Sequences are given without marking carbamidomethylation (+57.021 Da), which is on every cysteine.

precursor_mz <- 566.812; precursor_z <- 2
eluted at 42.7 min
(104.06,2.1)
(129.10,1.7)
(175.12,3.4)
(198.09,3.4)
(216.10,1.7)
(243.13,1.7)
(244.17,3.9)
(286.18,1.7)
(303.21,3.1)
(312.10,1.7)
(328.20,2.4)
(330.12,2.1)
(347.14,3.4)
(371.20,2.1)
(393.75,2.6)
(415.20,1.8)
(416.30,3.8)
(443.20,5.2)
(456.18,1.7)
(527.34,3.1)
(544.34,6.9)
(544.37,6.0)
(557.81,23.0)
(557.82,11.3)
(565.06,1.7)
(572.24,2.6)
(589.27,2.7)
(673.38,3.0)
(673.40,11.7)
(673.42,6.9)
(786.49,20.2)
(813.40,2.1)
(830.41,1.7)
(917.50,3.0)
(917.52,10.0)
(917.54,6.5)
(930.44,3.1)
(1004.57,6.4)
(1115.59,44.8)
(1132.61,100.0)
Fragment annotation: 175.12 = y1 +R, 303.21 = y2 +K, 416.30 = y3 +I, 544.37 = y4 +Q, 673.40 = y5 +E, 786.49 = y6 +L, 393.75 = y6++, 917.52 = y7 +M, 1004.57 = y8 +S, 347.14 = b3 +QSM, 589.27 = b5 +LE, 830.41 = b7 +QI, 286.18 = y2-NH3, 527.34 = y4-NH3, 328.20 = y5-H2O++, 198.09 = b2-H2O, 443.20 = b4-NH3, 572.24 = b5-NH3, 557.81 = prec-H2O++, 1132.61 = prec
Peptide matches:
1. QSMLEQIKR (very strong)
Elemental formula: C47H85N15O15S | Theoretical neutral mass: 1131.6070 Da | Explained intensity: 66% | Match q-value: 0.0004 | Protein: Programmed cell death 6-interacting protein (D915_006038, A0A4E0RX62) | Residues: 230-238 | Taxon: Fasciola hepatica | Order not shown by the fragments: none

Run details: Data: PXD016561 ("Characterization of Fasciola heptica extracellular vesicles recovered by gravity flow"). Taxon: Fasciola hepatica. The study characterises the protein cargo of extracellular vesicles released in vitro by adult Fasciola hepatica and isolated by a gravity flow dialysis method, comparing it with vesicles from differential centrifugation, and tests their immunomodulatory effects on murine dendritic cells. The deposited data are a shotgun proteomics identification of the gravity-flow vesicles. Digestion: trypsin.